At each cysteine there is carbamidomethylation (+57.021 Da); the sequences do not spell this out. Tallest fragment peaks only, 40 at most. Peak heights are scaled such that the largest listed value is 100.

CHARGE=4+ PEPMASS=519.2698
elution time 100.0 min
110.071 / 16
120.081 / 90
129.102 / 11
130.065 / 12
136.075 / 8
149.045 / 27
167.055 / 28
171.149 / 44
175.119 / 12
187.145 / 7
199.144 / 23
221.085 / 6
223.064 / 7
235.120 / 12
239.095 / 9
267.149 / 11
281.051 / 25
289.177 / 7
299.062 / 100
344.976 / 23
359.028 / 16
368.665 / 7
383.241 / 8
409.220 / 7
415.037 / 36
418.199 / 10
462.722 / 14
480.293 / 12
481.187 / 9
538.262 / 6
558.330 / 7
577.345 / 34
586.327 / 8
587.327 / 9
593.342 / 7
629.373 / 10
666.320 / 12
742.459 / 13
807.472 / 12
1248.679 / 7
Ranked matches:
#1 VVFPDMHPWTSSLPPHVK: fairly high
Modifications: none | Chemical formula: C98H144N24O24S | Precursor error: -0.2 ppm | Intensity explained: 36% | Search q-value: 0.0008 | Protein: Retinal-specific phospholipid-transporting ATPase ABCA4 (ABCA4, F1MWM0) | Species: Bos taurus | Precursor neutral mass: 2073.050 Da | Peptide ends: one end was not made by the enzyme
Ion assignments: {"immonium H": 110.071, "immonium F": 120.081, "y1-H2O": 129.102, "a2": 171.149, "b2": 199.144, "y5(2+)": 289.177, "y3": 383.241, "y4": 480.293, "int. PDMH": 481.187, "y5": 577.345, "y11": 1248.679}

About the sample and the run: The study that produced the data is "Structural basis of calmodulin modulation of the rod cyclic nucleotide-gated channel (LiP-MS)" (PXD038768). Source organism: Bos taurus. Experimental condition: material: rod outer segment membranes. The digest was prepared with trypsin. Fragmentation was carried out by HCD, with Orbitrap Exploris 480 as the instrument.